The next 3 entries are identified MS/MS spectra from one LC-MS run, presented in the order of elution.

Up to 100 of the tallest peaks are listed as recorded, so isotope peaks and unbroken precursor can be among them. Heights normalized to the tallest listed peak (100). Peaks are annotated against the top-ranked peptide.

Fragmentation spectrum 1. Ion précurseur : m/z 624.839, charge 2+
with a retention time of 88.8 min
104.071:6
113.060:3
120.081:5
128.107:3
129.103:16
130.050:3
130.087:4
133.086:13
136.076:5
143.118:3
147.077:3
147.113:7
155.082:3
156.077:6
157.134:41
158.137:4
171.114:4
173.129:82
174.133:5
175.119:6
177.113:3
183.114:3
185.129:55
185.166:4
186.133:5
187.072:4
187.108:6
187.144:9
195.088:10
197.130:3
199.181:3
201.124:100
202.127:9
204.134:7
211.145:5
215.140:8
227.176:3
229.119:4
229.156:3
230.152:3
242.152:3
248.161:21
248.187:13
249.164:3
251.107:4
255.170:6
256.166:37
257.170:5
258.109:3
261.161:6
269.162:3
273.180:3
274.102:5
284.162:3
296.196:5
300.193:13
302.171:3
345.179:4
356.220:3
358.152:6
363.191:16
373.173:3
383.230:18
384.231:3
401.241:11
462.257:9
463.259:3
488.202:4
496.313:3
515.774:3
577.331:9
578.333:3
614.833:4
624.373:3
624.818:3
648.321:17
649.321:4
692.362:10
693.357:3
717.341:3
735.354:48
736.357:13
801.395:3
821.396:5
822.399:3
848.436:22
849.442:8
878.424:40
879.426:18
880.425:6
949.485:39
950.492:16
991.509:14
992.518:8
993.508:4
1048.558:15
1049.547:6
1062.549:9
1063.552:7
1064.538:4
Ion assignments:
m/z 147.11: y(1)+ +K
m/z 248.16: y(2)+ +T
m/z 363.19: y(3)+ +D
m/z 462.26: y(4)+ +V
m/z 648.32: y(6)+ +GE
m/z 735.35: y(7)+ +S
m/z 848.44: y(8)+ +I
m/z 949.49: y(9)+ +T
m/z 1048.56: y(10)+ +V
m/z 201.12: b(2)+ +SL
m/z 300.19: b(3)+ +V
m/z 401.24: b(4)+ +T
m/z 129.10: y(1)-H2O+
m/z 130.09: y(1)-NH3+
m/z 230.15: y(2)-H2O+
m/z 345.18: y(3)-H2O+
m/z 717.34: y(7)-H2O+
m/z 515.77: y(10)-H2O++
m/z 183.11: b(2)-H2O+
m/z 383.23: b(4)-H2O+
m/z 496.31: b(5)-H2O+
m/z 173.13: a(2)+
m/z 187.07: internal GE
m/z 187.14: internal TI-CO
m/z 197.13: internal TI-H2O
m/z 215.14: internal TI
m/z 229.12: internal EV
m/z 274.10: internal SGE
m/z 284.16: internal TIS-H2O
m/z 302.17: internal TIS
m/z 373.17: internal SGEV
m/z 174.13: a(2)+ isotope
m/z 202.13: b(2)+ isotope
m/z 249.16: y(2)+ isotope
m/z 384.23: b(4)-H2O+ isotope
m/z 463.26: y(4)+ isotope
m/z 649.32: y(6)+ isotope
m/z 736.36: y(7)+ isotope
m/z 849.44: y(8)+ isotope
m/z 950.49: y(9)+ isotope
Match: SLVTISGEVDTK (firm, 99%)

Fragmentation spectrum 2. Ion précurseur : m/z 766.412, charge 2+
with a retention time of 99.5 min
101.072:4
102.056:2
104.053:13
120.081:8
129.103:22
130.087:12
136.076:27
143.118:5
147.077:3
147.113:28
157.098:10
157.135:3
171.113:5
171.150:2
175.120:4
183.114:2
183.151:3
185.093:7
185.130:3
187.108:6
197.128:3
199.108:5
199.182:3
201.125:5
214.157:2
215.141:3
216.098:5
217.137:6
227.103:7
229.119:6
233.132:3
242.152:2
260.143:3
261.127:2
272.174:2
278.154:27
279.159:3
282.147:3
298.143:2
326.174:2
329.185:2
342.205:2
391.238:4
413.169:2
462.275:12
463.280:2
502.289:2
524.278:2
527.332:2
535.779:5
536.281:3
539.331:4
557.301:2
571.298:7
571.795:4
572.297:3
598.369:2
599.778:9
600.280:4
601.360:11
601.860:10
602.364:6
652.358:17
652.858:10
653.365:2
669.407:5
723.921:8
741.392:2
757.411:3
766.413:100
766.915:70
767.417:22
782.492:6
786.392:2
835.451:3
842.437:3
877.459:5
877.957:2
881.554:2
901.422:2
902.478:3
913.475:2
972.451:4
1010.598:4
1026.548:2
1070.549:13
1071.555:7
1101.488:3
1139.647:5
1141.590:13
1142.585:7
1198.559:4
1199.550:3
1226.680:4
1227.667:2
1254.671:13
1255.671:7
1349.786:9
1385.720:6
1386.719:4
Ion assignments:
m/z 147.11: y(1)+ +K
m/z 278.15: y(2)+ +M
m/z 391.24: y(3)+ +L
m/z 462.28: y(4)+ +A
m/z 652.36: y(12)++
m/z 229.12: b(2)+ +LD
m/z 342.21: b(3)+ +L
m/z 741.39: b(7)+
m/z 1070.55: b(10)+ +LTD
m/z 535.78: b(10)++
m/z 1141.59: b(11)+ +A
m/z 571.30: b(11)++
m/z 1254.67: b(12)+ +L
m/z 1385.72: b(13)+ +M
m/z 129.10: y(1)-H2O+
m/z 130.09: y(1)-NH3+
m/z 260.14: y(2)-H2O+
m/z 261.13: y(2)-NH3+
m/z 201.13: a(2)+
m/z 1226.68: a(12)+
m/z 757.41: p-H2O++
m/z 766.41: p++
m/z 242.15: internal LAG
m/z 104.05: imm. M
m/z 279.16: y(2)+ isotope
m/z 463.28: y(4)+ isotope
m/z 536.28: b(10)++ isotope
m/z 571.80: b(11)++ isotope
m/z 572.30: b(11)++ 2nd isotope
m/z 652.86: y(12)++ isotope
m/z 653.37: y(12)++ 2nd isotope
m/z 766.92: p++ isotope
m/z 767.42: p++ 2nd isotope
m/z 1071.56: b(10)+ isotope
m/z 1142.59: b(11)+ isotope
m/z 1255.67: b(12)+ isotope
m/z 1386.72: b(13)+ isotope
Match: LDLAGRDLTDALMK (firm, 99%)

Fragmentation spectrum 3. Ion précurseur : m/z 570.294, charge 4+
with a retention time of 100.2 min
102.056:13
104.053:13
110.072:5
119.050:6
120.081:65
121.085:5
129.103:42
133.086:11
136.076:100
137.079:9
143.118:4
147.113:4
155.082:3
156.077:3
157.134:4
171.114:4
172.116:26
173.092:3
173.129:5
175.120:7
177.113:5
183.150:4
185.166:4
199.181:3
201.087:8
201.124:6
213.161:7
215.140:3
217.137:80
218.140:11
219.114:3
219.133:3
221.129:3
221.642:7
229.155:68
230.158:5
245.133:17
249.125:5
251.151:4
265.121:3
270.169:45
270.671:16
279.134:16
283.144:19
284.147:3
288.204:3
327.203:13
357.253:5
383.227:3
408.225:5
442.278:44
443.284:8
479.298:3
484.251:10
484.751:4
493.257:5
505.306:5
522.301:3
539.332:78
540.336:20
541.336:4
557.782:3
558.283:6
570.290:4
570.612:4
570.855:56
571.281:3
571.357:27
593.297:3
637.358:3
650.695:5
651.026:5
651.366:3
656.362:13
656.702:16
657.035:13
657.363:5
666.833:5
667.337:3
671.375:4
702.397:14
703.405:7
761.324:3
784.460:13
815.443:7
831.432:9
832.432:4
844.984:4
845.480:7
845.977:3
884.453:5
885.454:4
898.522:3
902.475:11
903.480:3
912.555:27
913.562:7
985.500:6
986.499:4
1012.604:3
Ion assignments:
m/z 175.12: y(1)+ +R
m/z 442.28: y(4)+ +PLG
m/z 221.64: y(4)++
m/z 539.33: y(5)+ +P
m/z 270.17: y(5)++
m/z 702.40: y(6)+ +Y
m/z 831.43: y(7)+ +E
m/z 902.48: y(8)+ +A
m/z 245.13: b(2)+ +MI
m/z 522.30: y(5)-NH3+
m/z 217.14: a(2)+
m/z 143.12: internal LG-CO
m/z 171.11: internal LG
m/z 173.09: internal AE-CO
m/z 173.13: internal TV-CO
m/z 201.09: internal AE
m/z 201.12: internal TV
m/z 219.11: internal FA
m/z 221.13: internal TF-CO
m/z 249.13: internal TF
m/z 327.20: internal PTK
m/z 102.06: imm. E
m/z 104.05: imm. M
m/z 120.08: imm. F
m/z 136.08: imm. Y
m/z 121.09: imm. F isotope
m/z 137.08: imm. Y isotope
m/z 218.14: a(2)+ isotope
m/z 270.67: y(5)++ isotope
m/z 443.28: y(4)+ isotope
m/z 540.34: y(5)+ isotope
m/z 541.34: y(5)+ 2nd isotope
m/z 703.41: y(6)+ isotope
m/z 832.43: y(7)+ isotope
m/z 903.48: y(8)+ isotope
Match: MIPTKPMTVETFAEYPPLGR (good, 90%)

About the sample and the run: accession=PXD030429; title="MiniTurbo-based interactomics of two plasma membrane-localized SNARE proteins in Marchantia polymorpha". organism=Marchantia polymorpha. The proteins had been digested by trypsin. Note that the data were acquired on Q Exactive with HCD fragmentation.